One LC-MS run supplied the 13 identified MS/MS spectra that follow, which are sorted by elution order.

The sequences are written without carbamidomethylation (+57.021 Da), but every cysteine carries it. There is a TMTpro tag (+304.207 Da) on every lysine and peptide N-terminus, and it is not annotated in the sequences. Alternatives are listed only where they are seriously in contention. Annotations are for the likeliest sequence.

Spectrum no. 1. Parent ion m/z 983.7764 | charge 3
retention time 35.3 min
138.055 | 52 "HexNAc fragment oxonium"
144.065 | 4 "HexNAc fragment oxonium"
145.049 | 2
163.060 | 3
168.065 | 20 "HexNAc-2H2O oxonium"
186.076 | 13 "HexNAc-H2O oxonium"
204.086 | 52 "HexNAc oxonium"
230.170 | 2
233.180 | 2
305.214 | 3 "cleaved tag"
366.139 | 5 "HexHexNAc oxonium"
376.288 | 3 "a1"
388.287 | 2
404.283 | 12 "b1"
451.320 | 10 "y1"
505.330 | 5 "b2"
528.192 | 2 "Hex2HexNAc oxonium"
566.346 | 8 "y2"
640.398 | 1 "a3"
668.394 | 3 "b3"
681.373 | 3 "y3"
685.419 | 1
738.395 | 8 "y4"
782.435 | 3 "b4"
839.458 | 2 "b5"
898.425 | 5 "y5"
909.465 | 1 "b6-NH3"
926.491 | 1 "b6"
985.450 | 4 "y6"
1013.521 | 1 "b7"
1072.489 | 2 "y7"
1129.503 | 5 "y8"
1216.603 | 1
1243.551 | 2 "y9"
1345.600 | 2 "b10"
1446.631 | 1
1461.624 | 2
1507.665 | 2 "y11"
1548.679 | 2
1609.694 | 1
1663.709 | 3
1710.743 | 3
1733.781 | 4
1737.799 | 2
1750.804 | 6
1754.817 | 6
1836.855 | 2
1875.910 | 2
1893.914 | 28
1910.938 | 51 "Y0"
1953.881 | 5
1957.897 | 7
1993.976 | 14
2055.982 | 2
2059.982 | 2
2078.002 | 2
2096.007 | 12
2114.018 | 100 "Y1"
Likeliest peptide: VTYNGSSCGDDK with an N-glycan of about 1038 Da, composition not settled
How sure: 90%
Other contenders: none

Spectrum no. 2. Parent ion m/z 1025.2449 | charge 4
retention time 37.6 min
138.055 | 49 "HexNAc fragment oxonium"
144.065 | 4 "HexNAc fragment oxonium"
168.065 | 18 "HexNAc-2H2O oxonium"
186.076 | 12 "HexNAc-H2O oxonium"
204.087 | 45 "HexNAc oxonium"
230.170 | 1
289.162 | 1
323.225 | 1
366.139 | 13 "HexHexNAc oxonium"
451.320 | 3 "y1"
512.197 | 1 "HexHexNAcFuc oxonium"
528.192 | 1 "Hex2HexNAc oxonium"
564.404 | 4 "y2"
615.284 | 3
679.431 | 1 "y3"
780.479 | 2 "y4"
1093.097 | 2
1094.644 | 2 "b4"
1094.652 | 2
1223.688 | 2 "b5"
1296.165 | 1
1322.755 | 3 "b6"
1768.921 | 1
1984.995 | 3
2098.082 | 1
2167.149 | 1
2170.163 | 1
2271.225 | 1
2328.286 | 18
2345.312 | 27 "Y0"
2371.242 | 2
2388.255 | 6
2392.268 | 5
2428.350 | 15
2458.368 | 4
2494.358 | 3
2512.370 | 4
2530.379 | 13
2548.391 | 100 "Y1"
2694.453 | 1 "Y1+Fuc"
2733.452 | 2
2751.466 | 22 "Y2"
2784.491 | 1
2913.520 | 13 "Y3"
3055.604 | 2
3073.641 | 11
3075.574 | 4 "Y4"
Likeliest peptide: NQKDEVNETDLK plus an N-glycan near 1753 Da; its composition is open
How sure: 90%
Other contenders: none

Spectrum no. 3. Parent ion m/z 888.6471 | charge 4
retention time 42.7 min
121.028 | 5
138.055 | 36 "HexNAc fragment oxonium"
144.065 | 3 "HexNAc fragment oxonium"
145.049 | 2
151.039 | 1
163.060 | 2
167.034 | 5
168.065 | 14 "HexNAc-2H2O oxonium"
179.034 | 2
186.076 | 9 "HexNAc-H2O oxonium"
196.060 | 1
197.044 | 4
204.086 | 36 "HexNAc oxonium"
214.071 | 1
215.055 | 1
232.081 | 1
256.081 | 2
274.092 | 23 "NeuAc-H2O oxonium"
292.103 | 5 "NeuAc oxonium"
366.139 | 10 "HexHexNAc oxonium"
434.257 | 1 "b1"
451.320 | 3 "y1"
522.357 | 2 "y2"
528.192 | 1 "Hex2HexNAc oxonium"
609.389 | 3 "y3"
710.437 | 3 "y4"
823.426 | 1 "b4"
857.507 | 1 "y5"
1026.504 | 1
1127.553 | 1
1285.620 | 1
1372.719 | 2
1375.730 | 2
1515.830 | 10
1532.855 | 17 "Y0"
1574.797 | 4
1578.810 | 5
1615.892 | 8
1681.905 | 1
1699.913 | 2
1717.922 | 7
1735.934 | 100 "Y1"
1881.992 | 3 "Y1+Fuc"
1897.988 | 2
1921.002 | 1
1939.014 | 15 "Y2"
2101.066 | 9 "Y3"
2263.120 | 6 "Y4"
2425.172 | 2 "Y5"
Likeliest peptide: EQN[Glycan:HexNAc3Hex6Fuc1NeuAc1]FTSAK
How sure: 90%
Other contenders: none
Cleavages seen: 6 of 7
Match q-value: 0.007
Order not fixed by the main ion series: Q2-N3

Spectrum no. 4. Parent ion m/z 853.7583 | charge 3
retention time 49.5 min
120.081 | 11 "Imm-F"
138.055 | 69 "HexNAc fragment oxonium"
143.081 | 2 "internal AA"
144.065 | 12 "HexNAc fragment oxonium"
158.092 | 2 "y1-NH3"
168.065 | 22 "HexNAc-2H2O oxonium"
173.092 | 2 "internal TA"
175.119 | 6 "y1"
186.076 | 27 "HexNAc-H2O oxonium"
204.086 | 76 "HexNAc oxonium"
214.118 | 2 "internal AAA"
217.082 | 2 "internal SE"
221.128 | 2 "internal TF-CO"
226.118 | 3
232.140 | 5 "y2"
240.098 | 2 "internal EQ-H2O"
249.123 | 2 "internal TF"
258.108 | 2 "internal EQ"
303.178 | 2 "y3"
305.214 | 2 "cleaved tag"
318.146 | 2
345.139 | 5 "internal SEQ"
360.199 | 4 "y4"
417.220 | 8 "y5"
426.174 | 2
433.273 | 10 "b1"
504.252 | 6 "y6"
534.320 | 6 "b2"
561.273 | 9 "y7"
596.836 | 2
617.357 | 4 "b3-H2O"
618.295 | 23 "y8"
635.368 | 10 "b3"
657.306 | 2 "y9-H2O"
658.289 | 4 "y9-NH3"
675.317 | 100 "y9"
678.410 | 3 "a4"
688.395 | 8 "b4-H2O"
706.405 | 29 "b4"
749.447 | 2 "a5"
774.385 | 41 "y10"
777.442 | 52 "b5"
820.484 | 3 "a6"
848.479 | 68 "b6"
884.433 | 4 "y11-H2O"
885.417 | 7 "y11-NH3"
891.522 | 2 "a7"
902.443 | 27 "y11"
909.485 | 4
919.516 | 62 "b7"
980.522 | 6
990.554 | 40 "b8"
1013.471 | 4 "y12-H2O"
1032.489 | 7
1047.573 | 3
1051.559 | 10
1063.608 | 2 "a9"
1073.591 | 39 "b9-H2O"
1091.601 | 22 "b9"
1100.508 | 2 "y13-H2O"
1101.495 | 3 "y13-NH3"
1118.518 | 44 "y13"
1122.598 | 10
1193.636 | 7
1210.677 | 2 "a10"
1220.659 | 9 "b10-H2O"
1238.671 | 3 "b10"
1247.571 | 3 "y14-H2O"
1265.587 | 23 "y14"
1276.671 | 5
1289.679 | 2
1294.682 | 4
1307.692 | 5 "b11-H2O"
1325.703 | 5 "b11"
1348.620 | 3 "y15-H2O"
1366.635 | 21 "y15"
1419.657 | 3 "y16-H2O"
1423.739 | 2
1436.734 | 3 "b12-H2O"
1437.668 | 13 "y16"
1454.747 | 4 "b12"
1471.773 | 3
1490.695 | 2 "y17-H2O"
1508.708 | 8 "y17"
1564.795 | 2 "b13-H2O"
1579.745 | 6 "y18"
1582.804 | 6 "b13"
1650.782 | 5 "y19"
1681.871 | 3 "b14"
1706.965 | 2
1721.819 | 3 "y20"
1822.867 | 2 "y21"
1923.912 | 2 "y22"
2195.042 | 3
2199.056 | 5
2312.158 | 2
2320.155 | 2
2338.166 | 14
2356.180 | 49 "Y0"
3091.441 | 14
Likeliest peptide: QTTAAAAATFSEQVGGGSGGAGR and O-linked sugar of composition HexNAc1 (+203.079 Da), position not fixed by the fragments
How sure: 90%
Other contenders: none

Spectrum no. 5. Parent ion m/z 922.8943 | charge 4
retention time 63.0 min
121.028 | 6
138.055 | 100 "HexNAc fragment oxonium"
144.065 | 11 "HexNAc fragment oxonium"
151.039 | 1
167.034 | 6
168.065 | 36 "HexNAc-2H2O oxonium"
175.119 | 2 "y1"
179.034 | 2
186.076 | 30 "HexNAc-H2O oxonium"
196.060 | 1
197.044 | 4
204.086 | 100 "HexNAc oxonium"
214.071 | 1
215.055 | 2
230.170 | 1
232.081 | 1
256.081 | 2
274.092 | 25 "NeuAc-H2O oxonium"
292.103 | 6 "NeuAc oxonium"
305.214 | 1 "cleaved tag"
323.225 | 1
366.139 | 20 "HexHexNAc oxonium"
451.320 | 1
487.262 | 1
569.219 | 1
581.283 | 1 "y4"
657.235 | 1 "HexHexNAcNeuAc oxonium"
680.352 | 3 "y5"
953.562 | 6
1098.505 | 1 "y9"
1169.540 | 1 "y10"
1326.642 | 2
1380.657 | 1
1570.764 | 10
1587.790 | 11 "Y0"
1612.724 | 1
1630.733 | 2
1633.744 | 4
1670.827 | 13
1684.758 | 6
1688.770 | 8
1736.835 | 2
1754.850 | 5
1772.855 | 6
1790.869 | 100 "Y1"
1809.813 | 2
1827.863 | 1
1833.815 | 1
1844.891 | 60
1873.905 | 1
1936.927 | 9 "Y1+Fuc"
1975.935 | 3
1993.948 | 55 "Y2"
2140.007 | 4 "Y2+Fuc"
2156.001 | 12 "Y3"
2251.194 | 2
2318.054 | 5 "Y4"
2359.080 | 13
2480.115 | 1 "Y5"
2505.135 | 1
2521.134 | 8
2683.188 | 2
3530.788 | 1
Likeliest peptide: N[Glycan:HexNAc5Hex4Fuc1NeuAc1]ATGMEVGWYR
How sure: 90%
Other contenders: none
Cleavages seen: 5 of 10
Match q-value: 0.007
Order not fixed by the main ion series: T3-E6, G8-Y10

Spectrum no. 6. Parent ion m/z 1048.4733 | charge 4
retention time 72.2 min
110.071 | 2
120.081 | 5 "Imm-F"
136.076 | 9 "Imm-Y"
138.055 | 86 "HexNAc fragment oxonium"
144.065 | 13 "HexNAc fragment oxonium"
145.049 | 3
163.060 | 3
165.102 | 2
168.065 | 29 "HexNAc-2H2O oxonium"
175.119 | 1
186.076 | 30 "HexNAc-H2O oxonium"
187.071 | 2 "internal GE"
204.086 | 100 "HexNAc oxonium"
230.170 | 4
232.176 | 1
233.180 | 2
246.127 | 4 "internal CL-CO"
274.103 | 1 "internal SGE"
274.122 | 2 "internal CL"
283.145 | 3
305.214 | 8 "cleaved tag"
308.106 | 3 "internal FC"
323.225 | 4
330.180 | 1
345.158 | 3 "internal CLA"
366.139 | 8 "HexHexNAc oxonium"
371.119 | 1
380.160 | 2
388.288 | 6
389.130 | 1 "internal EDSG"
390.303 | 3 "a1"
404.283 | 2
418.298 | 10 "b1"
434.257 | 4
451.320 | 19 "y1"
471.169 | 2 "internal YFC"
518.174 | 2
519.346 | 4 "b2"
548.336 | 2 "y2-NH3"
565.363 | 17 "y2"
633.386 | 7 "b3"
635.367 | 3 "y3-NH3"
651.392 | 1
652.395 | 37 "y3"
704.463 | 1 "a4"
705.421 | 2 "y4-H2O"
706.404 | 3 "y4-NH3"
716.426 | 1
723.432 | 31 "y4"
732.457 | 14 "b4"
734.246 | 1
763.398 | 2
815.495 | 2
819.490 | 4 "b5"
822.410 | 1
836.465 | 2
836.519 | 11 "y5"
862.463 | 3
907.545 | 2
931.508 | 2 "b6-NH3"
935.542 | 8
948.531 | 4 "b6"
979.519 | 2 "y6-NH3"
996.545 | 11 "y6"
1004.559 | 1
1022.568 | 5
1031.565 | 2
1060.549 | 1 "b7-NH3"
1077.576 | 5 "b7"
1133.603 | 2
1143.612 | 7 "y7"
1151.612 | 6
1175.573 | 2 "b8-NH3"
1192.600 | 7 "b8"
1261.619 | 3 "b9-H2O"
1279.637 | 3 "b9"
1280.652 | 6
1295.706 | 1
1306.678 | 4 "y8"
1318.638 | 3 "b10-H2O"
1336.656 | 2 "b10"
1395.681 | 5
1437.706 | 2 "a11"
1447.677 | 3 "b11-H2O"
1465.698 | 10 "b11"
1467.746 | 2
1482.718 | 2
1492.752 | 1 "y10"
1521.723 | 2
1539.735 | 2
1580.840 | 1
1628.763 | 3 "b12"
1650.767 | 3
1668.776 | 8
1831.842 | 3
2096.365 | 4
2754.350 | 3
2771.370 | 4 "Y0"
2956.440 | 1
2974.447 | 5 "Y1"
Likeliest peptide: ITN[Glycan:HexNAc3Hex5]VSEEDSGEYFCLASNK
How sure: 90%
Other contenders: none
Cleavages seen: 18 of 18
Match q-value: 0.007
Order not fixed by the main ion series: none

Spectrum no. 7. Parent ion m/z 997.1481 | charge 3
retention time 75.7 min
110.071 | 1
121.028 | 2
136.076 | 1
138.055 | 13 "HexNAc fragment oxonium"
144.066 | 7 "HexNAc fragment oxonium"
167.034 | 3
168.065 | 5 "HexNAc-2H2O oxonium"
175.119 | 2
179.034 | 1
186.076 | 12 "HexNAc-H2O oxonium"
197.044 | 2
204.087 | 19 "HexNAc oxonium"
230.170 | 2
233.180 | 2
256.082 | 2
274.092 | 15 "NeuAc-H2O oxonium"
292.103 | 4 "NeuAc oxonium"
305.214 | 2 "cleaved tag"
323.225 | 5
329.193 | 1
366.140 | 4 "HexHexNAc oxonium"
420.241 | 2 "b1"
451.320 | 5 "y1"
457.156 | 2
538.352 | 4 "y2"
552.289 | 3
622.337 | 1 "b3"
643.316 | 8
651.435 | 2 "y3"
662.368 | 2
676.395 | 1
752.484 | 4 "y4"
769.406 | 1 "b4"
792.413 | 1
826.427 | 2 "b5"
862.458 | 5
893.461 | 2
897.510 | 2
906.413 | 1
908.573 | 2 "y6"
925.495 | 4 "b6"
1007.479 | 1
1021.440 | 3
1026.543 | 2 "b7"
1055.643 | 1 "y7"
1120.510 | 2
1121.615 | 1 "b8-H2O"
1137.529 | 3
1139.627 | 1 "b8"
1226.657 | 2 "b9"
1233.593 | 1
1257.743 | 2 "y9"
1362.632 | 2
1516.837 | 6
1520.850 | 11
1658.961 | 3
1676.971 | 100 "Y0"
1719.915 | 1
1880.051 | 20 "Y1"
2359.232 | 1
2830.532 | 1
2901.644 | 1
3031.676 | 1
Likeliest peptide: DTTFGVTLSK plus O-linked sugar of composition HexNAc2Hex2NeuAc2 (+1312.455 Da), site not determined
How sure: 90%
Other contenders: none

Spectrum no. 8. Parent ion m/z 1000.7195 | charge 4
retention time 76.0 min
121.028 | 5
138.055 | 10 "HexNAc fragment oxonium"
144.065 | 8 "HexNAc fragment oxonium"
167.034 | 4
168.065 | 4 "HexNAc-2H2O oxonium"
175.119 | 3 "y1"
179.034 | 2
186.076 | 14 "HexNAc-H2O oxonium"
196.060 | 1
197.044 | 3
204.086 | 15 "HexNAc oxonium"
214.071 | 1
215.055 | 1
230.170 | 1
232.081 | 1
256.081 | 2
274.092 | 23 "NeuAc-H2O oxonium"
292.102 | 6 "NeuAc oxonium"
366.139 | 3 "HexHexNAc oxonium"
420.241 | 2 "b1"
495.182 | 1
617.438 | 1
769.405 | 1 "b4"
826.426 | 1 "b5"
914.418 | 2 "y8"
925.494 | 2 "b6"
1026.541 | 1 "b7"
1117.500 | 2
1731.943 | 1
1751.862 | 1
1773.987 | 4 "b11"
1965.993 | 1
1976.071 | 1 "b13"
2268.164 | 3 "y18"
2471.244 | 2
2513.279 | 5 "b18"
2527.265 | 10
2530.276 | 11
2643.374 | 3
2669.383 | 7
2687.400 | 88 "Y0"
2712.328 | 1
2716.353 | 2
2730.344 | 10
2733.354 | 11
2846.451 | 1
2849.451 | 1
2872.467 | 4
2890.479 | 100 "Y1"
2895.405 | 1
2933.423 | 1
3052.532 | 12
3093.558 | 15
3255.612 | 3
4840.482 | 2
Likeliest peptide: DTTFGVTLSKDTTFSSTDR and O-linked sugar of composition HexNAc2Hex2NeuAc2 (+1312.455 Da), position not fixed by the fragments
How sure: 90%
Other contenders: none

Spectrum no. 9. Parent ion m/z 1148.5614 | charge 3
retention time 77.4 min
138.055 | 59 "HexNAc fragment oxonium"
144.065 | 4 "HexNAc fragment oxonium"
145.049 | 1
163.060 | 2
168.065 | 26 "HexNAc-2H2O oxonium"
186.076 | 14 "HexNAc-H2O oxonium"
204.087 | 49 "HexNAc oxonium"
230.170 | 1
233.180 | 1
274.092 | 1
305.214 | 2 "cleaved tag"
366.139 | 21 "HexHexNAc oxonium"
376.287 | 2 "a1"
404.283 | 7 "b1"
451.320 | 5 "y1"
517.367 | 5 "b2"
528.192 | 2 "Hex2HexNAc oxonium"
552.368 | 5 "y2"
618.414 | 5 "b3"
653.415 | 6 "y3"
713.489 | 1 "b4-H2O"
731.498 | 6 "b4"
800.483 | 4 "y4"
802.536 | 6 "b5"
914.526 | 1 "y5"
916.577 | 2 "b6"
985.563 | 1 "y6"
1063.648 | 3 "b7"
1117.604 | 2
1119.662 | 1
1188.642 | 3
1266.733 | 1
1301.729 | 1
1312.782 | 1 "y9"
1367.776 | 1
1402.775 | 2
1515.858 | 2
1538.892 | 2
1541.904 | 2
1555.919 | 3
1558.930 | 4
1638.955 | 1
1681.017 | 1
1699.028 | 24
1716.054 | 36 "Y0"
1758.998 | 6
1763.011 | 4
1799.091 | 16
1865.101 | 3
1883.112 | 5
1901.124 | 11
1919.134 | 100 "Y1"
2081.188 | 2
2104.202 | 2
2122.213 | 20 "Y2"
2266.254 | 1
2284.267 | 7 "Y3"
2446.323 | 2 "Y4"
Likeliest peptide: VLTLANFTTK plus an N-glycan near 1728 Da; its composition is open
How sure: 90%
Other contenders: none

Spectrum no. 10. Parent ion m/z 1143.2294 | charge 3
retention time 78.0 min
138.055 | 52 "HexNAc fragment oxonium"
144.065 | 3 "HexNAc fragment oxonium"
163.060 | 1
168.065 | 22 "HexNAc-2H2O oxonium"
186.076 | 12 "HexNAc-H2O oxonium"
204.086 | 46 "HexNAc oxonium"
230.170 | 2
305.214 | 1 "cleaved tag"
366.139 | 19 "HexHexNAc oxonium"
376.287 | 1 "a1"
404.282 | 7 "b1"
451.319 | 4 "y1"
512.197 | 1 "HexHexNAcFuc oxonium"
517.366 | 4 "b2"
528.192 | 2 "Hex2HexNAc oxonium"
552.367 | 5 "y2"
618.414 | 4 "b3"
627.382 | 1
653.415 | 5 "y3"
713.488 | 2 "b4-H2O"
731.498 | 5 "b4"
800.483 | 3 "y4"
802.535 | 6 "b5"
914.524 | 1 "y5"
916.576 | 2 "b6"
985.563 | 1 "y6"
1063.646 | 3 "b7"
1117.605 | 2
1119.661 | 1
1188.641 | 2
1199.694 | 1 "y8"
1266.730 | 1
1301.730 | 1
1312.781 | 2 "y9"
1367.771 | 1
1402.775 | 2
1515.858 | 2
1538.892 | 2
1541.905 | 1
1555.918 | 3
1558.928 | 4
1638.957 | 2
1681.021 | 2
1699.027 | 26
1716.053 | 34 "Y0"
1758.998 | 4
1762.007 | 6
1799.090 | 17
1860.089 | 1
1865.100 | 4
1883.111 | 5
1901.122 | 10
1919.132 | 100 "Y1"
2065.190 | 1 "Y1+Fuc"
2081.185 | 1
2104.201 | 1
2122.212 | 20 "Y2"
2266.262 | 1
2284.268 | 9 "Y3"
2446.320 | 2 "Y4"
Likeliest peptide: VLTLANFTTK plus an N-glycan near 1712 Da; its composition is open
How sure: 90%
Other contenders: none

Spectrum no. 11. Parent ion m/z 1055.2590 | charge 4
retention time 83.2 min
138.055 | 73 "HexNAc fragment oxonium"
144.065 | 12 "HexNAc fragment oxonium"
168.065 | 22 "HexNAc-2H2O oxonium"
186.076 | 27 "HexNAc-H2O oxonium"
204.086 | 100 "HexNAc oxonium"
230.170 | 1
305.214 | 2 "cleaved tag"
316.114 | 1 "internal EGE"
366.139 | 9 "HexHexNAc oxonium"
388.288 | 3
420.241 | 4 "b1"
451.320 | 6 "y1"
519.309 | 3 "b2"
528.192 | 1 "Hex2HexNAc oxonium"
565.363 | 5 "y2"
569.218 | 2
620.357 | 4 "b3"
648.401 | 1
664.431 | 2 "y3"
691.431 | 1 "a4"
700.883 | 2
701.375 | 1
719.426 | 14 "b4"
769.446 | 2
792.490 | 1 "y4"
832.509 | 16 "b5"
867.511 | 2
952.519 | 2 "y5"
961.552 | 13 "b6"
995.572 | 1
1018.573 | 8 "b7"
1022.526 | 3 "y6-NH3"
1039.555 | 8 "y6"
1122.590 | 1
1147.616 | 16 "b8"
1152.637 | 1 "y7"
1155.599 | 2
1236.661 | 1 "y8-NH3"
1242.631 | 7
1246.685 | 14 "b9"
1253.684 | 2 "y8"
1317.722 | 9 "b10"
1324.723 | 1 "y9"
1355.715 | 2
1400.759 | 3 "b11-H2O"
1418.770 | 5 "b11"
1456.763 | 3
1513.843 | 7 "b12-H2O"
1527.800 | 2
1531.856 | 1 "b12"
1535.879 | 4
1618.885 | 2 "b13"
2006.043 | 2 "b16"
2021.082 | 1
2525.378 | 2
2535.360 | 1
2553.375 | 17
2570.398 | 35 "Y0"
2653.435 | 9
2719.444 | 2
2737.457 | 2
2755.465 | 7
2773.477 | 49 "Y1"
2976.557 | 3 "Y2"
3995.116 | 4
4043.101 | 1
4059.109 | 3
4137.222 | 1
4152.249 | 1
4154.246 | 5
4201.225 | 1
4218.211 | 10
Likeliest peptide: DVTVIEGEVATISCQVNK with an N-glycan of about 1648 Da, composition not settled
How sure: 90%
Other contenders: none

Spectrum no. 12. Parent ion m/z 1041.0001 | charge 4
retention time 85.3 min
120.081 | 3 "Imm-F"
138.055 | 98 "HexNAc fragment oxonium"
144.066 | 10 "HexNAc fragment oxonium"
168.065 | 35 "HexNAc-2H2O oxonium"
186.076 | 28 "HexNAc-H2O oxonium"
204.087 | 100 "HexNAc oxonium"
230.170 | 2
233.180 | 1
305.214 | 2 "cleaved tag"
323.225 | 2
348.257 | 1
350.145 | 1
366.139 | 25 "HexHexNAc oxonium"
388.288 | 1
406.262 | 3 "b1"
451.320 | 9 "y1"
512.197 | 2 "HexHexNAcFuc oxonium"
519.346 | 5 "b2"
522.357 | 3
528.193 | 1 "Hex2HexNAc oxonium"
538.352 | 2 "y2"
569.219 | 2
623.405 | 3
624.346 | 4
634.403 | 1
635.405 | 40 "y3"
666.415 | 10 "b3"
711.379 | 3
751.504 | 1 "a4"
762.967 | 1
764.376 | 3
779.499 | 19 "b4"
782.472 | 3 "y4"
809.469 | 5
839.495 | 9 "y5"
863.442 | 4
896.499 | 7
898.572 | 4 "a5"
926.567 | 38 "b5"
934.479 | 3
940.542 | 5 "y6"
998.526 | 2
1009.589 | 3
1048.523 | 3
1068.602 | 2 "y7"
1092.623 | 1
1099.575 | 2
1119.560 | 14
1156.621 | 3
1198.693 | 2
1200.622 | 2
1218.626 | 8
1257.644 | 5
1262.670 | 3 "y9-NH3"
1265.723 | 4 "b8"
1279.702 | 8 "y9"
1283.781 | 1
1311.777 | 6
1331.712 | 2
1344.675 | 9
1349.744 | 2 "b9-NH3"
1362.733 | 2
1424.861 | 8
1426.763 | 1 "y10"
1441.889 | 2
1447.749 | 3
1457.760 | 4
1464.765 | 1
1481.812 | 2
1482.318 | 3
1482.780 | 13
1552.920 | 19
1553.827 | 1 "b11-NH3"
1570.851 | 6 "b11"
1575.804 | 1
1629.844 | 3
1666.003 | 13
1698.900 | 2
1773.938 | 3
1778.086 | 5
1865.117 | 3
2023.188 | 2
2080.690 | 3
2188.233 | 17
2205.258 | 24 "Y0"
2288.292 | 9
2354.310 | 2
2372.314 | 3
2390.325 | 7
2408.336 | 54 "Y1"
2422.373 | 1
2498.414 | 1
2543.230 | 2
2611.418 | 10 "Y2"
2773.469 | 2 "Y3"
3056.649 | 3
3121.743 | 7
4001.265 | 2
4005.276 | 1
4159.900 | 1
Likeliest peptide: TLFLFPNQTGFPSK, glycosylated (about 1956 Da of glycan, composition uncertain)
How sure: 90%
Other contenders: none

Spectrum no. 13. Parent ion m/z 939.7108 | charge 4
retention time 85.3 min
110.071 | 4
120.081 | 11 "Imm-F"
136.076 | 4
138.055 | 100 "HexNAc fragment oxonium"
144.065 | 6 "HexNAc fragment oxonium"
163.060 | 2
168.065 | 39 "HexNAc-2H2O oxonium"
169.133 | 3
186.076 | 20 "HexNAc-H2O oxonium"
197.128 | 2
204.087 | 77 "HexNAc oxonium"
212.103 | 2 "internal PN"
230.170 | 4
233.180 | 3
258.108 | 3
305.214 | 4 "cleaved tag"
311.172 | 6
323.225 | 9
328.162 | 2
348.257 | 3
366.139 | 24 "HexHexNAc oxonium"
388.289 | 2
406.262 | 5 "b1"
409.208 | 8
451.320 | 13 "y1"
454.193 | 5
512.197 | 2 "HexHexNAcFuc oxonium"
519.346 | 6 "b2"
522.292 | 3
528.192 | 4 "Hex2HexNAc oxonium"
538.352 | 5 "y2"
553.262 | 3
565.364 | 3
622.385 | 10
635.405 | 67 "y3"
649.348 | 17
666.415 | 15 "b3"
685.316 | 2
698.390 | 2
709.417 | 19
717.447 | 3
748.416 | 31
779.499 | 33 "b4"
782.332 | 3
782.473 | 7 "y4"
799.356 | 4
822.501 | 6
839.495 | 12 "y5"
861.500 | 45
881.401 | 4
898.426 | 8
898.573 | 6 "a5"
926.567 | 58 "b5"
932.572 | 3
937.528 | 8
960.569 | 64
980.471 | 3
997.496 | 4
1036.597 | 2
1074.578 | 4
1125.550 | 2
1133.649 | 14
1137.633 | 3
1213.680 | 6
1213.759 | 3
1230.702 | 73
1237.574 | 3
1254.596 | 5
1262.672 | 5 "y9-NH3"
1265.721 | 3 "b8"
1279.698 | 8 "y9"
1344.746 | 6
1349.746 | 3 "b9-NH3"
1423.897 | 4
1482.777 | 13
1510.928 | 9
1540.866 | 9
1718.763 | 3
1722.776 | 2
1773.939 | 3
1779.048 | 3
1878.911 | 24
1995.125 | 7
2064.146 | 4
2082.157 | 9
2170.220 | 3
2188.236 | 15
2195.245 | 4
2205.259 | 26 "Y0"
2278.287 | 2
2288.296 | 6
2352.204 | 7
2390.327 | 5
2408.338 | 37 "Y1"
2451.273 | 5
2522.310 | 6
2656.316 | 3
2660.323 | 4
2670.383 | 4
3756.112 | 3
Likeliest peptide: TLFLFPNQTGFPSK with an N-glycan of about 1550 Da, composition not settled, taking the precursor as the M+1 isotope peak
How sure: 90%
Other contenders: none

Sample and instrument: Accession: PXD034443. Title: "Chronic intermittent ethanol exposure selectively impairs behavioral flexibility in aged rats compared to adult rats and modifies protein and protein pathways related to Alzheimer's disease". Derived from Rattus norvegicus. Experimental condition: material: hippocampus; time: aged (70 weeks old at start); tmt mix: ethanol gavage and water gavage rats; fraction: 19. Protease: trypsin. Instrument | Q Exactive HF.